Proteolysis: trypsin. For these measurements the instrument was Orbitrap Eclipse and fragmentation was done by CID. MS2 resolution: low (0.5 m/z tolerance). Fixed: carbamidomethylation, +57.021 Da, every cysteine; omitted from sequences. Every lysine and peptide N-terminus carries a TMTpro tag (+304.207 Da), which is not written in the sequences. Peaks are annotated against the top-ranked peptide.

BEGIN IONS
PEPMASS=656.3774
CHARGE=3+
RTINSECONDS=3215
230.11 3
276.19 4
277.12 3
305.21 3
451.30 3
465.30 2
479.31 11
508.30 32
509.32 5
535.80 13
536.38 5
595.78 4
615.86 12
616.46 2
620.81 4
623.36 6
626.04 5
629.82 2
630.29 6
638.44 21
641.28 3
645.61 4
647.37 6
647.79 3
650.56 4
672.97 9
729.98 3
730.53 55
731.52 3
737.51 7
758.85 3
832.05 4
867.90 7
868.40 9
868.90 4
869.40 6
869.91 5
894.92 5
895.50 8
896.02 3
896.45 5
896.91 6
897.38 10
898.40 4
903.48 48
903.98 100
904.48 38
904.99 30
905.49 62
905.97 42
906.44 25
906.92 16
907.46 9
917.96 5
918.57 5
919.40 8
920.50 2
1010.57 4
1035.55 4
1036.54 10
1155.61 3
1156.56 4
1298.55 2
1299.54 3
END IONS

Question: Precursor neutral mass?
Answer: 1966.110 Da, i.e. (m/z − 1.00728) × 3.

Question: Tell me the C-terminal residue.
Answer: K (lysine).

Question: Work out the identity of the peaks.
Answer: 451.30 y1 | 508.30 y2 | 623.36 y3 | 897.38 y5 | 1010.57 y6 | 479.31 b3^2+ | 535.80 b4^2+ | 672.97 b6^2+ | 730.53 b7^2+ | 758.85 b8^2+ | 615.86 y8^2+ or b5^2+ | 509.32 y2 M+1 | 898.40 y5 M+1

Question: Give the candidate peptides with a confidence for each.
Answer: KGYLCNDGK
Estimated confidence: 0.99

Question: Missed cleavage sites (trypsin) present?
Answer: 1 found, after K1.

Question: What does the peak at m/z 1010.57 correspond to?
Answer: That peak, m/z 1010.57, is y6: the last 6 residues (LCNDGK), charge 1+.

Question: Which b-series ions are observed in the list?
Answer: b3, b4, b6, b7 and b8.